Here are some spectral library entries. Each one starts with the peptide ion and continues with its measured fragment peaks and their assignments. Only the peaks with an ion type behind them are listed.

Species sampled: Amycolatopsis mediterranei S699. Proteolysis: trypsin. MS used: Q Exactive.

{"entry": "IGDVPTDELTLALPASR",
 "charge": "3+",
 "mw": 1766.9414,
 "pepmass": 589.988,
 "m_z": [175.119,215.624,286.141,314.133,413.216,430.241,543.329,556.259,614.362,727.443,827.370,828.490,1023.503],
 "height": [16,11,17,7,7,100,33,7,60,23,19,18,9],
 "ann": ["y1+","y4++","b3+","internal-PTD","y4-NH3+","y4+","y5+","internal-PTDEL","y6+","y7+","b8+","y8+","b10-H2O+"]}
Probability correct: 0.99

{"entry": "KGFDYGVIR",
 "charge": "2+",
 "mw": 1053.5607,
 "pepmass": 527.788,
 "m_z": [84.081,86.097,101.107,120.081,136.075,158.092,168.114,169.097,175.119,186.123,271.177,288.201,315.181,431.194,444.292,448.216,519.279,607.354,722.383,869.451,926.469],
 "height": [100,40,6,8,4,3,2,6,16,5,3,2,2,2,8,5,4,18,7,3,9],
 "ann": ["immonium K-NH3","immonium L/I","a1+","immonium F","immonium Y","y1-NH3+","b2-H2O+","b2-NH3+","y1+","b2+","y2-NH3+","y2+","b3-H2O+","b4-NH3+","y4+","b4+","precursor-NH3++","y5+","y6+","y7+","y8+"]}
Probability correct: 0.99

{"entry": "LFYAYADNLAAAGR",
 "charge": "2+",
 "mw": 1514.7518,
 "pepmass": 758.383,
 "m_z": [120.081,136.076,175.119,207.113,232.140,233.165,235.108,261.159,283.144,303.177,311.137,374.213,382.176,398.170,424.224,445.252,467.263,495.259,511.259,558.336,672.381,787.405,858.442,1021.504,1092.542,1255.612],
 "height": [46,72,10,17,12,79,20,93,9,15,11,19,16,13,38,30,4,12,4,11,37,47,91,100,67,46],
 "ann": ["immonium F","immonium Y","y1+","internal-YA-CO","y2+","a2+","internal-YA","b2+","internal-FY-CO","y3+","internal-FY","y4+","internal-FYA","internal-YAY","b3+","y5+","a4+","b4+","y10++","y6+","y7+","y8+","y9+","y10+","y11+","y12+"]}
Probability correct: 0.99

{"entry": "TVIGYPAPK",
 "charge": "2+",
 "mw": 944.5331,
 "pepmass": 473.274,
 "m_z": [70.066,72.081,74.060,84.081,86.097,129.102,130.086,136.076,141.102,147.113,169.097,171.113,173.128,201.123,226.155,244.165,315.204,318.143,334.177,389.180,412.255,431.229,575.317,632.340,745.423],
 "height": [11,12,6,4,30,8,2,13,1,2,3,2,100,37,3,25,3,2,3,2,17,1,3,10,9],
 "ann": ["immonium P","immonium V","a1+","immonium K-NH3","immonium L/I","y1-H2O+","y1-NH3+","immonium Y","internal-PA-CO","y1+","internal-PA","internal-IG","a2+","b2+","y2-H2O+","y2+","y3+","internal-GYP","internal-IGY","internal-GYPA","y4+","internal-IGYP","y5+","y6+","y7+"]}
Probability correct: 0.99

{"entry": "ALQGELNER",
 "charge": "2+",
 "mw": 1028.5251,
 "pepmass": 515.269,
 "m_z": [84.045,86.097,101.071,102.055,112.087,157.133,158.092,175.119,185.128,186.087,215.138,242.148,243.133,244.092,304.161,313.187,401.175,414.202,418.203,531.287,660.331,717.350,827.397,828.386,845.409],
 "height": [32,100,63,8,4,95,4,30,31,4,6,7,4,4,11,5,8,47,24,29,11,95,9,25,48],
 "ann": ["immonium E-H2O","immonium L/I","immonium Q","immonium E","immonium R-NH3","a2+","y1-NH3+","y1+","b2+","internal-QG","internal-EL-CO","internal-LQ","internal-EL","internal-NE","y2+","b3+","y3-NH3+","y7-H2O++","y3+","y4+","y5+","y6+","y7-H2O+","y7-NH3+","y7+"]}
Probability correct: 0.99

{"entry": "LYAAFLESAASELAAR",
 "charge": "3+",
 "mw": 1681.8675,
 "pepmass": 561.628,
 "m_z": [120.080,136.075,159.076,175.119,233.164,249.158,261.160,277.154,290.148,317.193,348.191,430.276,559.313,566.294,646.348,679.376,717.387,788.423,875.451],
 "height": [46,49,14,18,15,46,14,19,13,40,22,69,26,18,100,15,97,23,52],
 "ann": ["immonium F","immonium Y","internal-SA","y1+","internal-FL-CO","a2+","internal-FL","b2+","internal-AAF","y3+","b3+","y4+","y5+","b5+","y6+","b6+","y7+","y8+","y9+"]}
Probability correct: 0.99